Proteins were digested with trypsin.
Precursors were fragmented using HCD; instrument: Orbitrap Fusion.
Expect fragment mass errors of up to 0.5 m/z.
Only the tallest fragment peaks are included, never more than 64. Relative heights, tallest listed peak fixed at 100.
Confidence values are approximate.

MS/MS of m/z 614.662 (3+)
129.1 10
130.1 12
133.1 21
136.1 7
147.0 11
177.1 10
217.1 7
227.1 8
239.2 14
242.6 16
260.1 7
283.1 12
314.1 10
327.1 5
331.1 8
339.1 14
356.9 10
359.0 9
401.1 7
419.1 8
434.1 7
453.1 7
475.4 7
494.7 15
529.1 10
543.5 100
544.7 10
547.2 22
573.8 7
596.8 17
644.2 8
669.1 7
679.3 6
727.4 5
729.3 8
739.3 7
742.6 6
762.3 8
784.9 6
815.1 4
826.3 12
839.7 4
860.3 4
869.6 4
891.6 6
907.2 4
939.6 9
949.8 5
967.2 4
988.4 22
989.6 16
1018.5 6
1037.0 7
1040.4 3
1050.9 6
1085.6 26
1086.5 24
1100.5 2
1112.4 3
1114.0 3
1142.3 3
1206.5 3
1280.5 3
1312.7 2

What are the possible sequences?
QMASEPLPPELLEFLK (99%)

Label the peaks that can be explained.
147.0 y1, 762.3 y6, 891.6 y7, 988.4 y8, 494.7 y8++, 1085.6 y9, 543.5 y9++, 331.1 b3, 547.2 b5, 644.2 b6, 129.1 y1-H2O, 130.1 y1-NH3, 314.1 b3-NH3, 401.1 b4-NH3, 529.1 b5-H2O, 739.3 b7-H2O, 729.3 a7, 989.6 y8 isotope

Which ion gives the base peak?
m/z 543.5 is assigned as y9++, that is, the last 9 residues (PPELLEFLK), charge 2+.